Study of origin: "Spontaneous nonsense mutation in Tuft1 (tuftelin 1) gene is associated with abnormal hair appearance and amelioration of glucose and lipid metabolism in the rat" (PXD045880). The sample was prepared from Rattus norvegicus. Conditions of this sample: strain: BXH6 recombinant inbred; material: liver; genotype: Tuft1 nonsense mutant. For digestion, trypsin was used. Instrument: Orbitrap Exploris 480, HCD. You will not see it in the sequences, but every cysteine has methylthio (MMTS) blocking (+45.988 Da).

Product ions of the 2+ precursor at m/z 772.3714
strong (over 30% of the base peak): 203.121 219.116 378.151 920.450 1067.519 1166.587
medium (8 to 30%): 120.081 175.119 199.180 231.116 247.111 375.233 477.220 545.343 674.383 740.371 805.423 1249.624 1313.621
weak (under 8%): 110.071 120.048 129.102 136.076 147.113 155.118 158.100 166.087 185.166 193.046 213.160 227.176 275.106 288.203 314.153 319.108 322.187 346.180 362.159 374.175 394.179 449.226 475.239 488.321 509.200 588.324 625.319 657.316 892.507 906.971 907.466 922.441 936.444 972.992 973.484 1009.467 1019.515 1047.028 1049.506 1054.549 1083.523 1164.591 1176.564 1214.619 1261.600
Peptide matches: {"MVM(+15.99)VFDMEGLSLR": "near certain"}
Molecular formula: C66H110N16O20S3 | Error: +2.5 ppm | Explained intensity: 79% | Bond coverage: 11 of 12 | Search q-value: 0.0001
Peak annotations: imm(F) = 120.081, y1 = 175.119, a2 = 203.121, int(VM(+15.99)-CO) = 219.116, b2 = 231.116, int(VM(+15.99)) = 247.111, y2 = 288.203, b3-CH4SO = 314.153, int(VM(+15.99)V) = 346.180, y3 = 375.233, b3 = 378.151, int(M(+15.99)VF) = 394.179, a4 = 449.226, b4 = 477.220, y4 = 488.321, y5 = 545.343, y11-CH4SO²⁺ = 625.319, y11²⁺ = 657.316, y6 = 674.383, parent-CH4SO²⁺ = 740.371, y7 = 805.423, y8 = 920.450, y9-H2O = 1049.506, y9 = 1067.519, y10 = 1166.587, y11-CH4SO = 1249.624, y11 = 1313.621